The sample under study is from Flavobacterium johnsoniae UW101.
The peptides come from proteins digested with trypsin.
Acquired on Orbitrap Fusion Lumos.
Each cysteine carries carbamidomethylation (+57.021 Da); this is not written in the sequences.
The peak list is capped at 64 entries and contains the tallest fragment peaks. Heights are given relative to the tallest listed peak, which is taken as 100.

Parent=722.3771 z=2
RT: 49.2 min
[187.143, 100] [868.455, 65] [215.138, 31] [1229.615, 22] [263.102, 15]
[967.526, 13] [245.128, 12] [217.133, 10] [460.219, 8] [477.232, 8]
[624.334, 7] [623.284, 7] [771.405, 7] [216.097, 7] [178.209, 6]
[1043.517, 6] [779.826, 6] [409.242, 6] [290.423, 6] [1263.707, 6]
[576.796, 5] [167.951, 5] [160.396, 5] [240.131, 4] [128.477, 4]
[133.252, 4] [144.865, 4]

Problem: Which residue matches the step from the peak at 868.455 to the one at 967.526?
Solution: That is a gap of 99.071, so it matches valine (V) (residue mass 99.068).

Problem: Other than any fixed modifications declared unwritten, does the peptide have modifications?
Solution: Negative.

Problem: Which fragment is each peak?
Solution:
| m/z | ion |
|---|---|
| 409.242 | y3 |
| 624.334 | y5 |
| 771.405 | y6 |
| 868.455 | y7 |
| 967.526 | y8 |
| 1229.615 | y10 |
| 215.138 | b2 |
| 477.232 | b4 |
| 187.143 | a2 |
| 216.097 | internal SQ |
| 217.133 | internal PF-CO |
| 245.128 | internal PF |
| 263.102 | internal FD |
| 460.219 | internal PFSQ |
| 623.284 | internal PFSQY |

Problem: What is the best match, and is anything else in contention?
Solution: TIFDVPFSQYVK
Probability correct: 99%

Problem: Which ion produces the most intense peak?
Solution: The m/z 187.143 peak is a2, meaning the first 2 residues (TI), charge 1+, minus CO.

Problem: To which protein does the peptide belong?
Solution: Surface antigen (D15) (Fjoh_1900, A5FIP1), residues 568 to 579.

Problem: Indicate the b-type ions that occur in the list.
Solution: b2 and b4.